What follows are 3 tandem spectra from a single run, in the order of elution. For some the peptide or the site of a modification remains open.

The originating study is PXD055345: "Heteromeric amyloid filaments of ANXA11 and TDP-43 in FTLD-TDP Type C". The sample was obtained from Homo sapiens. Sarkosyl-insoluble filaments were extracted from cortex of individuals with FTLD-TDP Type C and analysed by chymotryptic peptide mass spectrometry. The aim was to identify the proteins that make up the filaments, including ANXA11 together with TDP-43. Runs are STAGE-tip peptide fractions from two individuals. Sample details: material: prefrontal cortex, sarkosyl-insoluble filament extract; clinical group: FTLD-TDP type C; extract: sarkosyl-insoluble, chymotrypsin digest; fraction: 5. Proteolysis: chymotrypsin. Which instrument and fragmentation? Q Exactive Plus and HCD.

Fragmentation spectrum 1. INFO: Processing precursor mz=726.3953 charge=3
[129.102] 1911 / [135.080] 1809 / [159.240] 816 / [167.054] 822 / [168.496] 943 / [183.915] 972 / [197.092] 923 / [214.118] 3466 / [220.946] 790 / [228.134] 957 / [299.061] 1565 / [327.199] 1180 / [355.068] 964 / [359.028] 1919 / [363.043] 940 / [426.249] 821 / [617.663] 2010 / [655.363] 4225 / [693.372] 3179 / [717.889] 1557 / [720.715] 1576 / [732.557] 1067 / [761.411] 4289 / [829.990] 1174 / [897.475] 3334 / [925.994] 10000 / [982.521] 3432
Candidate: VNLGGSKSISISVAR(+14.02)GGGRGSGF (prob. 15%); or VNLGGSKSISISVARGGGR(+14.02)GSGF (prob. 15%); or another sequence or form (prob. 70%)
What each peak is for the first candidate:
[129.102] 1911 [n/a] / [135.080] 1809 [n/a] / [159.240] 816 [n/a] / [167.054] 822 [n/a] / [168.496] 943 [n/a] / [183.915] 972 [n/a] / [197.092] 923 [b2-NH3] / [214.118] 3466 [b2] / [220.946] 790 [n/a] / [228.134] 957 [NL internal] / [299.061] 1565 [n/a] / [327.199] 1180 [b3] / [355.068] 964 [n/a] / [359.028] 1919 [n/a] / [363.043] 940 [n/a] / [426.249] 821 [n/a] / [617.663] 2010 [y20^3] / [655.363] 4225 [n/a] / [693.372] 3179 [y22^3] / [717.889] 1557 [y15^2] / [720.715] 1576 [p-NH3^3] / [732.557] 1067 [n/a] / [761.411] 4289 [y16^2] / [829.990] 1174 [n/a] / [897.475] 3334 [y19^2] / [925.994] 10000 [y20^2] / [982.521] 3432 [y21^2]

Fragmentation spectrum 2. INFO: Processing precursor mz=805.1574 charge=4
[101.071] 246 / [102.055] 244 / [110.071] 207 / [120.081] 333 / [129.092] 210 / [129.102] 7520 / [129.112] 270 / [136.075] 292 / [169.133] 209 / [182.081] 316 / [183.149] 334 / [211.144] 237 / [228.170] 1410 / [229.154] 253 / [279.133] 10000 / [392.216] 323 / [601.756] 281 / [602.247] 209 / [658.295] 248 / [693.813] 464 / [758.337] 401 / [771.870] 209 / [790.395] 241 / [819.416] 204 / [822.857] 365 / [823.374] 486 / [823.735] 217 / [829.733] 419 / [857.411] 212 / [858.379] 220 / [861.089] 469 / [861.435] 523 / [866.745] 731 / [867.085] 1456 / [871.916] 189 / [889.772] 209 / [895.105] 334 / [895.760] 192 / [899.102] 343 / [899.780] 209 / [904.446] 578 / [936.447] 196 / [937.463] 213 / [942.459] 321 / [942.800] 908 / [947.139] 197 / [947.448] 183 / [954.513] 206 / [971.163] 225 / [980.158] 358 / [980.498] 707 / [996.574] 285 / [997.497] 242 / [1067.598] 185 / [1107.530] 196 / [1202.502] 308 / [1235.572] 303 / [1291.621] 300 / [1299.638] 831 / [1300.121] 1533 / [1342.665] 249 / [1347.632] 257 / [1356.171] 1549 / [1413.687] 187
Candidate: VKPGAENSRDYPDLAEEAGKKALADAQIPY as its M+1 isotope (prob. 85%); or VKPGAENSRDYPDLAEEAGKKALADAQ(+0.98)IPY (prob. 5%)
What each peak is for the first candidate:
[101.071] 246 [Q immonium] / [102.055] 244 [E immonium] / [110.071] 207 [n/a] / [120.081] 333 [n/a] / [129.092] 210 [n/a] / [129.102] 7520 [n/a] / [129.112] 270 [R immonium] / [136.075] 292 [Y immonium] / [169.133] 209 [n/a] / [182.081] 316 [y1] / [183.149] 334 [n/a] / [211.144] 237 [b2-NH3] / [228.170] 1410 [b2] / [229.154] 253 [n/a] / [279.133] 10000 [y2] / [392.216] 323 [y3] / [601.756] 281 [n/a] / [602.247] 209 [n/a] / [658.295] 248 [n/a] / [693.813] 464 [n/a] / [758.337] 401 [n/a] / [771.870] 209 [b14^2] / [790.395] 241 [n/a] / [819.416] 204 [n/a] / [822.857] 365 [n/a] / [823.374] 486 [n/a] / [823.735] 217 [n/a] / [829.733] 419 [n/a] / [857.411] 212 [n/a] / [858.379] 220 [n/a] / [861.089] 469 [n/a] / [861.435] 523 [n/a] / [866.745] 731 [n/a] / [867.085] 1456 [n/a] / [871.916] 189 [b16^2] / [889.772] 209 [n/a] / [895.105] 334 [n/a] / [895.760] 192 [n/a] / [899.102] 343 [n/a] / [899.780] 209 [b26^3] / [904.446] 578 [n/a] / [936.447] 196 [b17^2] / [937.463] 213 [n/a] / [942.459] 321 [b27^3] / [942.800] 908 [b27^3 M+1] / [947.139] 197 [n/a] / [947.448] 183 [n/a] / [954.513] 206 [n/a] / [971.163] 225 [n/a] / [980.158] 358 [b28^3] / [980.498] 707 [b28^3 M+1] / [996.574] 285 [n/a] / [997.497] 242 [n/a] / [1067.598] 185 [n/a] / [1107.530] 196 [n/a] / [1202.502] 308 [n/a] / [1235.572] 303 [n/a] / [1291.621] 300 [n/a] / [1299.638] 831 [n/a] / [1300.121] 1533 [n/a] / [1342.665] 249 [n/a] / [1347.632] 257 [n/a] / [1356.171] 1549 [n/a] / [1413.687] 187 [n/a]

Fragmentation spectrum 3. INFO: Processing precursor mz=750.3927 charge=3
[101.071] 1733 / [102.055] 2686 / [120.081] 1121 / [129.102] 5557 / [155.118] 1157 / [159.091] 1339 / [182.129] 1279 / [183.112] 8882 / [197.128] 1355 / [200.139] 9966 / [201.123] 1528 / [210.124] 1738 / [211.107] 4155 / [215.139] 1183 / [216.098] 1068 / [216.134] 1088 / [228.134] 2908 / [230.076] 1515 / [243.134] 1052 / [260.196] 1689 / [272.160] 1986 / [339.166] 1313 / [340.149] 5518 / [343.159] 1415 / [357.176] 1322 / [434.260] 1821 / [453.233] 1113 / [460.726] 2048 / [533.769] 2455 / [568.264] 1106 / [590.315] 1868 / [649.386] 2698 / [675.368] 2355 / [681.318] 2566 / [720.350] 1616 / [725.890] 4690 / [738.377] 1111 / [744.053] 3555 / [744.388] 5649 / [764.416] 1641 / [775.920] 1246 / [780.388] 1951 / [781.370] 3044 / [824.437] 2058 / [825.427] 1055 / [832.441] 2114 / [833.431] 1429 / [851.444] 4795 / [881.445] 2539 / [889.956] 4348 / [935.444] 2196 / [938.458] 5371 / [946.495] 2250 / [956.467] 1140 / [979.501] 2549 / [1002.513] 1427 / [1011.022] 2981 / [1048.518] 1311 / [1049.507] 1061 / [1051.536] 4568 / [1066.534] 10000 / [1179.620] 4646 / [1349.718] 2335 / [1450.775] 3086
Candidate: QVELDNVTGLLSQSDSKSSKL as its M+1 isotope (prob. 99%)
What each peak is:
[101.071] 1733 [a1] / [102.055] 2686 [E immonium] / [120.081] 1121 [n/a] / [129.102] 5557 [n/a] / [155.118] 1157 [n/a] / [159.091] 1339 [n/a] / [182.129] 1279 [n/a] / [183.112] 8882 [VT-H2O internal] / [197.128] 1355 [n/a] / [200.139] 9966 [a2] / [201.123] 1528 [VT internal] / [210.124] 1738 [b2-H2O] / [211.107] 4155 [b2-NH3] / [215.139] 1183 [EL-CO internal] / [216.098] 1068 [SQ internal] / [216.134] 1088 [SK internal] / [228.134] 2908 [b2] / [230.076] 1515 [DN internal] / [243.134] 1052 [EL internal] / [260.196] 1689 [y2] / [272.160] 1986 [TGL internal] / [339.166] 1313 [b3-H2O] / [340.149] 5518 [b3-NH3] / [343.159] 1415 [LDN internal] / [357.176] 1322 [b3] / [434.260] 1821 [y4] / [453.233] 1113 [b4-NH3] / [460.726] 2048 [n/a] / [533.769] 2455 [y10^2] / [568.264] 1106 [b5-NH3] / [590.315] 1868 [y11^2] / [649.386] 2698 [y6] / [675.368] 2355 [y13^2] / [681.318] 2566 [b6-H2O] / [720.350] 1616 [n/a] / [725.890] 4690 [y14^2] / [738.377] 1111 [n/a] / [744.053] 3555 [p-H2O^3] / [744.388] 5649 [p-NH3^3] / [764.416] 1641 [y7] / [775.920] 1246 [n/a] / [780.388] 1951 [b7-H2O] / [781.370] 3044 [b7-NH3] / [824.437] 2058 [n/a] / [825.427] 1055 [n/a] / [832.441] 2114 [y16^2] / [833.431] 1429 [y8-H2O] / [851.444] 4795 [y8] / [881.445] 2539 [n/a] / [889.956] 4348 [y17^2] / [935.444] 2196 [n/a] / [938.458] 5371 [b9-H2O] / [946.495] 2250 [y18^2] / [956.467] 1140 [b9] / [979.501] 2549 [y9] / [1002.513] 1427 [y19-NH3^2] / [1011.022] 2981 [y19^2] / [1048.518] 1311 [y10-H2O] / [1049.507] 1061 [y10-NH3] / [1051.536] 4568 [b10-H2O] / [1066.534] 10000 [y10] / [1179.620] 4646 [y11] / [1349.718] 2335 [y13] / [1450.775] 3086 [y14]